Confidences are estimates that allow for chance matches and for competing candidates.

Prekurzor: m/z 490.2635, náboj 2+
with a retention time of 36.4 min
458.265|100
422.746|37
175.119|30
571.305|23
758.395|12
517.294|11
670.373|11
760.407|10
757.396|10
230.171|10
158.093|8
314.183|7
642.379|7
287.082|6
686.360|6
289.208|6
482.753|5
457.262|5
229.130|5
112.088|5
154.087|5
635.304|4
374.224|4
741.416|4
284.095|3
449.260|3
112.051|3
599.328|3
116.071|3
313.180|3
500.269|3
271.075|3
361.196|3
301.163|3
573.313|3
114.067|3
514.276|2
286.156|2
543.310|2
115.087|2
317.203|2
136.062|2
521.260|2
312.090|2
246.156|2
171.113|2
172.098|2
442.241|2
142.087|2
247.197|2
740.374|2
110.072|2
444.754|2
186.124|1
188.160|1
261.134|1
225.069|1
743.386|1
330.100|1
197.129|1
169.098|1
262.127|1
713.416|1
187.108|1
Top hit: [TMT6plex]-SGM[Oxidation]NVAR, probability 99%
PTMs: a TMT 6/10/11-plex tag on the N-terminus and oxidation on M3; Chemical formula: C36[13C]4H71N12[15N]O13S; Calculated mass: 978.5120 Da; Explained intensity: 54%; Bonds covered: 6 of 6; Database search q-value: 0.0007; Neutral mass: 978.512 Da; Residues the ladder does not order: none
Peaks accounted for: imm R-NH3 112.088, y1-NH3 158.093, y1 175.119, y2-NH3 229.130, tag ion 230.171, y2 246.156, a1 289.208, b1 317.203, b2 374.224, y4-NH3 442.241, b3-CH4SO 457.262, p-CH4SO 2+ 458.265, b3 521.260, b4-CH4SO 571.305, y6-CH4SO 599.328, b4 635.304, b5-CH4SO 670.373, b6-CH4SO 741.416

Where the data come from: Origin (species): Mus musculus. Recorded for this sample: method: TMT labelled, phosphopeptide enrichment, LC-MS/MS. The digestion used trypsin. For these spectra the fragmentation method was HCD.